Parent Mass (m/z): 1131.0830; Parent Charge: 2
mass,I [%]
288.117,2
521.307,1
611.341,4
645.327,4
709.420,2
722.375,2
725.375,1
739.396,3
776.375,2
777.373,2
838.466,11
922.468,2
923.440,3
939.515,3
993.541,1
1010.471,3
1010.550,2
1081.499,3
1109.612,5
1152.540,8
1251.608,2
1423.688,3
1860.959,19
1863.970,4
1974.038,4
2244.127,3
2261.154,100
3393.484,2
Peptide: TGELPLQVTAVAASFMGQDAVR
Chance of being right: 99%
Precursor error: -0.3 ppm; Backbone bonds with an ion: 13 of 21; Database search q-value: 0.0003; Measured neutral mass: 2260.151 Da
Assigned peaks: b3 at 288.12, b6 at 611.34, y6 at 645.33, b7-NH3 at 722.38, b7 at 739.40, y7 at 776.38, b8 at 838.47, y18-NH3 2+ at 922.47, y8 at 923.44, b9 at 939.52, b10-NH3 at 993.54, y9 at 1010.47, b10 at 1010.55, y10 at 1081.50, b11 at 1109.61, y11 at 1152.54, y12 at 1251.61, y14 at 1423.69, y18 at 1860.96, y19 at 1974.04, precursor at 2261.15

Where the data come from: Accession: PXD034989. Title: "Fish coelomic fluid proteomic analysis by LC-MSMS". Proteins were subjected to digestion with trypsin. Analysis was carried out on timsTOF Pro.